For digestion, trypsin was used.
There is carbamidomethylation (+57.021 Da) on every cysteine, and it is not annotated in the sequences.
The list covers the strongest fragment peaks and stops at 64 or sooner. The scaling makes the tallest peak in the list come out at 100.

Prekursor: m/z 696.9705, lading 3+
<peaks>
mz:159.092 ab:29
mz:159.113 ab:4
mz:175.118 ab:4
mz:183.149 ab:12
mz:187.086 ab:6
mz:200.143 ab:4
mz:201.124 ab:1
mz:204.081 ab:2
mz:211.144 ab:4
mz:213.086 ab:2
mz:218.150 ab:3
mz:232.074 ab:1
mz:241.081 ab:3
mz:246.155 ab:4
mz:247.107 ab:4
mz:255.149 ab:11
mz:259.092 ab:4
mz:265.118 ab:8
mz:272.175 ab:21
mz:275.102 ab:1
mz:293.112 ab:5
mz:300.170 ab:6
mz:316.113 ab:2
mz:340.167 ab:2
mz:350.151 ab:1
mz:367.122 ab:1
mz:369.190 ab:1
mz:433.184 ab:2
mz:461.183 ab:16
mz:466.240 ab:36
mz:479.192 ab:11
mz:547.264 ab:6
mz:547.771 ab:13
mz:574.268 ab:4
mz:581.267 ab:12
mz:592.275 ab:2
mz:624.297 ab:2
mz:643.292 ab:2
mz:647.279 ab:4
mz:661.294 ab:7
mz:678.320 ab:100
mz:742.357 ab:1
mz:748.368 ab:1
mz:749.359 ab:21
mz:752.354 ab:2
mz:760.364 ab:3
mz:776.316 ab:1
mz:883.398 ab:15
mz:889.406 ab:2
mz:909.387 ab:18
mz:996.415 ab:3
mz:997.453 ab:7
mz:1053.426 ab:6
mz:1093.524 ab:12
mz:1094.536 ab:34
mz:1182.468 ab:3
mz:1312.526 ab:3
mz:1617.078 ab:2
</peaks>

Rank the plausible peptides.
EYWLSVEEGSCAPDGYAR
Probability: 0.99

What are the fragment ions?
immonium W 159.09, y1 175.12, internal LS 201.12, internal CA-CO 204.08, internal PD 213.09, internal CA 232.07, internal EE-H2O 241.08, y2 246.16, internal EE 259.09, a2 265.12, internal WL-CO 272.18, b2-H2O 275.10, b2 293.11, internal WL 300.17, internal EEG 316.11, internal YW 350.15, b3-H2O 461.18, y4 466.24, b3 479.19, b4-H2O 574.27, y5 581.27, b4 592.28, b5-H2O 661.29, y6 678.32, y7 749.36, b6-H2O 760.36, b7-H2O 889.41, y8 909.39, y9 996.42

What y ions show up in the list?
y1, y2, y4, y5, y6, y7, y8 and y9.

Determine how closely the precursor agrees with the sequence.
The deviation from the calculated m/z of 696.9704 is +0.1 ppm.